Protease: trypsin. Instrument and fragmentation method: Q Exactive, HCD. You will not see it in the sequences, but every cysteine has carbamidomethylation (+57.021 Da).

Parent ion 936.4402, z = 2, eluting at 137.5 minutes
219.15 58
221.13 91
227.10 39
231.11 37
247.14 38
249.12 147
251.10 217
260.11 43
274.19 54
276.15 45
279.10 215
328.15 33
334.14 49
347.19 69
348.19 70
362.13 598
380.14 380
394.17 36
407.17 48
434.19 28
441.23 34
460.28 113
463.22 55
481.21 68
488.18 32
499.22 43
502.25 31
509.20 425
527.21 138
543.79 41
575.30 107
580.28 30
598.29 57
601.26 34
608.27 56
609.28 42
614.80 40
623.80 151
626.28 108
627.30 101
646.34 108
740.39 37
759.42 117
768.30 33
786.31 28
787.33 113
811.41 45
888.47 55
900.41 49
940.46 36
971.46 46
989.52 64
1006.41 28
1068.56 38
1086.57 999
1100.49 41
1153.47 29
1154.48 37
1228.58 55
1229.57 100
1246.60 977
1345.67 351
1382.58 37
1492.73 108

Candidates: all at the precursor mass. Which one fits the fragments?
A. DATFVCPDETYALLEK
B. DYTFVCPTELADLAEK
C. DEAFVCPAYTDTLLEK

Pick B, DYTFVCPTELADLAEK. Matched b and y ions per candidate: 1 for A, 19 for B and 2 for C.

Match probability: 0.99
Peak labels:
* 1086.57 = y(10)
* 1246.60 = y(11)
* 362.13 = b(3)-H2O
* 509.20 = b(4)-H2O
* 380.14 = b(3)
* 1345.67 = y(12)
* 251.10 = a(2)
* 279.10 = b(2)
* 623.80 = y(11)²⁺
* 249.12 = internal TF
* 527.21 = b(4)
* 759.42 = y(7)
* 460.28 = y(4)
* 1492.73 = y(13)
* 646.34 = y(6)
* 626.28 = b(5)
* 575.30 = y(5)
* 627.30 = internal PTELAD
* 1229.57 = y(11)-NH3
* 221.13 = internal TF-CO
* 348.19 = internal TFV
* 347.19 = y(3)
* 989.52 = y(9)
* 219.15 = internal FV-CO
* 598.29 = a(5)
* 608.27 = b(5)-H2O
* 888.47 = y(8)
* 1228.58 = y(11)-H2O
* 407.17 = internal FVC
* 276.15 = y(2)
* 499.22 = a(4)
* 260.11 = internal VC
* 543.79 = y(10)²⁺
* 614.80 = y(11)-H2O²⁺
* 247.14 = internal FV
* 1068.56 = y(10)-H2O
* 231.11 = internal TF-H2O
* 441.23 = internal PTEL
* 768.30 = b(6)-H2O
* 328.15 = internal PTE
* 488.18 = internal CPTE
* 786.31 = b(6)